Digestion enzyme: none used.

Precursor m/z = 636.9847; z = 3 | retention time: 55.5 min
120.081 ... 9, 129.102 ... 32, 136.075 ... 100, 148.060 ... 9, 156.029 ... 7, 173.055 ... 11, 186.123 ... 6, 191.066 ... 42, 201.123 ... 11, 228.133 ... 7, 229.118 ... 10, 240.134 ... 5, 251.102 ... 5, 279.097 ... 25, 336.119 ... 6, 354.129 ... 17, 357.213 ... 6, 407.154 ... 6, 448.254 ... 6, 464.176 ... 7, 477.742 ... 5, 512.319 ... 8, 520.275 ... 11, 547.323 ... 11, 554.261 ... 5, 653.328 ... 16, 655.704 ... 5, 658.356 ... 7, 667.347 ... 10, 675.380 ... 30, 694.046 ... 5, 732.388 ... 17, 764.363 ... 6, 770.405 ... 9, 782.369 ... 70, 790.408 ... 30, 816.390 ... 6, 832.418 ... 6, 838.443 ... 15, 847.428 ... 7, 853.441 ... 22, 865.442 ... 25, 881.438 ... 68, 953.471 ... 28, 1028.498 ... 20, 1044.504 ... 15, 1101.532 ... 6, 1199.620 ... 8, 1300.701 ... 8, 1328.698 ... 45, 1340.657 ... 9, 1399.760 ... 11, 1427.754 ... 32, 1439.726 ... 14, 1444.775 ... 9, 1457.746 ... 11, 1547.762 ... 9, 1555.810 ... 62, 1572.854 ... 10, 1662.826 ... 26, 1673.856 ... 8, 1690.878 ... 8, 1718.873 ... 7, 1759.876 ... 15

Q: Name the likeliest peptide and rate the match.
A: {"VEKYFDVYGKVVQYDG": "99%"}

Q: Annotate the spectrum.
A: 120.081 imm(F), 136.075 imm(Y), 173.055 y2-18, 186.123 int(GK), 191.066 y2, 201.123 a2, 228.133 int(VQ), 229.118 b2, 251.102 int(YD-28), 279.097 int(YD), 336.119 y3-18, 354.129 y3, 357.213 b3, 407.154 int(QYD), 448.254 int(VYGK), 464.176 y4-18, 520.275 b4, 554.261 int(KYFD), 667.347 b5, 764.363 b6-18, 782.369 b6, 790.408 y7-18, 847.428 y8-18, 853.441 a7, 865.442 y8, 881.438 b7, 1028.498 y9, 1044.504 b8, 1101.532 b9, 1399.760 a12, 1427.754 b12, 1555.810 b13, 1662.826 y14-18, 1690.878 a14, 1718.873 b14

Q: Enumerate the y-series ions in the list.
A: y2, y3, y8 and y9.

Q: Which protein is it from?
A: D-glucuronyl C5-epimerase (GLCE, O18756), residues 132 to 147.

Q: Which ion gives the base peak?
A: The signal at m/z 136.075 corresponds to imm(Y), namely the immonium ion of tyrosine.